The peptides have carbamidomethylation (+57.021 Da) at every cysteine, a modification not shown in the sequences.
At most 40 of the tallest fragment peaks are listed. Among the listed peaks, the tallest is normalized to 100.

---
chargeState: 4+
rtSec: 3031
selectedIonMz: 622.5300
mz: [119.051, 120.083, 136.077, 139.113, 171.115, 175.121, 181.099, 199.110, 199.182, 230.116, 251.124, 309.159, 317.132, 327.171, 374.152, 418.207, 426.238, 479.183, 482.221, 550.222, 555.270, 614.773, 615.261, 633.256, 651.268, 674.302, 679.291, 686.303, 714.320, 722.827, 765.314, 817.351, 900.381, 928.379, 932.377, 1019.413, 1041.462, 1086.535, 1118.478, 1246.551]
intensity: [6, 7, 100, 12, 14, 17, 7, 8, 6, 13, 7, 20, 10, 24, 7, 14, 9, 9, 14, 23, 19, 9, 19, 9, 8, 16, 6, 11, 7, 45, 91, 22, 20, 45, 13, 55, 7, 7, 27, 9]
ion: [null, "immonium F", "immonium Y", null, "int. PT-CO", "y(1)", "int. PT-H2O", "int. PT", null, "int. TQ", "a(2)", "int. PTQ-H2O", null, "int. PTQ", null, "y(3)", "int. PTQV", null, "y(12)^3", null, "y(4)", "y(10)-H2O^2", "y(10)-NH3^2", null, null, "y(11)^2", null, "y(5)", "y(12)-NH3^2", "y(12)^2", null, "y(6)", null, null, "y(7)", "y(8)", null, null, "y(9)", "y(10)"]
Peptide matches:
- MFMAATNYLPTQVSDMMHQDR (0.90)
Modifications: none
Formula: C105H163N29O33S4
Intensity explained: 65%
Bond coverage: 11 of 20
Source protein: WD repeat domain phosphoinositide-interacting protein 1 (WIPI1, Q5MNZ9)
Residues: 282-302
Order not fixed by the main ion series: M1-L9, Q19-D20

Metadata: Sample species: Homo sapiens. The proteins underwent trypsin digestion. Fragmentation technique: HCD.